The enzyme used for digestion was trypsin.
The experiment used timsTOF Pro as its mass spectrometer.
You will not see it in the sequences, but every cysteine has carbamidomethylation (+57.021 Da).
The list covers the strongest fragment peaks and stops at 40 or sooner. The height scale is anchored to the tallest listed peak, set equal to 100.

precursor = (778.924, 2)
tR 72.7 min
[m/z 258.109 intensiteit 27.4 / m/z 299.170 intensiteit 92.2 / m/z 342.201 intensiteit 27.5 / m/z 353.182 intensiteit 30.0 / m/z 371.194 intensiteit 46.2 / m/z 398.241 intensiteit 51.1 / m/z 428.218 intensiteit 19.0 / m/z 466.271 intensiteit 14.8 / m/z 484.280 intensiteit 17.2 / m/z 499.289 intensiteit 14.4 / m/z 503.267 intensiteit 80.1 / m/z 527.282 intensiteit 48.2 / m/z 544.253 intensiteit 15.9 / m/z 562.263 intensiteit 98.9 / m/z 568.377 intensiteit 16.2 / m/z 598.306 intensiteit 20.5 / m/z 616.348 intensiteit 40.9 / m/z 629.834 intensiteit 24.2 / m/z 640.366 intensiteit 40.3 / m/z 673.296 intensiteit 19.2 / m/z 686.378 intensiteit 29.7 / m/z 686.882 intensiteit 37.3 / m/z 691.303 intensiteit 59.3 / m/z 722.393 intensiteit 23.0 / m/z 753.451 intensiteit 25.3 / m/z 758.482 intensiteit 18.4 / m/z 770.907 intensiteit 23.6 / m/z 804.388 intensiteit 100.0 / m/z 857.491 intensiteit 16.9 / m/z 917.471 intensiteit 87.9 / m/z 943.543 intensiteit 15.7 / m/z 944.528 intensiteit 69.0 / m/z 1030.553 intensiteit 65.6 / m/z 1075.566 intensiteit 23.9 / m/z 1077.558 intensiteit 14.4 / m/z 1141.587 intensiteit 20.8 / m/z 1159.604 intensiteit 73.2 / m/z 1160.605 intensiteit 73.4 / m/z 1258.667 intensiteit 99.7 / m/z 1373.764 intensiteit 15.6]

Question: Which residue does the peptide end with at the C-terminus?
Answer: Lysine [K].

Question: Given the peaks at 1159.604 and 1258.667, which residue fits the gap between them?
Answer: A residue mass of 99.068, that of valine (V), matches the observed gap of 99.063.

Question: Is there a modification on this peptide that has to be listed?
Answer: The answer is no.

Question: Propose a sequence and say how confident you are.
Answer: NAIVELLIEHYDK
Certainty: 0.99

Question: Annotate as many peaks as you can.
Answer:
- b3, 299.17
- internal IVE, 342.20
- b4, 398.24
- a5, 499.29
- b5, 527.28
- y4-H2O, 544.25
- y4, 562.26
- y10²⁺, 629.83
- b6, 640.37
- y5-H2O, 673.30
- y11²⁺, 686.38
- y11²⁺ 13C, 686.88
- y5, 691.30
- b7, 753.45
- y6, 804.39
- y7, 917.47
- y8, 1030.55
- y9-H2O, 1141.59
- y9, 1159.60
- y9 13C, 1160.61
- y10, 1258.67
Likely co-fragmented peptide: EQIIMSQILPCVK (2+, m/z 779.92): b2 258.11, b3 371.19, b4 484.28, y4 503.27, y5 616.35, y7 857.49, y8 944.53, y9 1075.57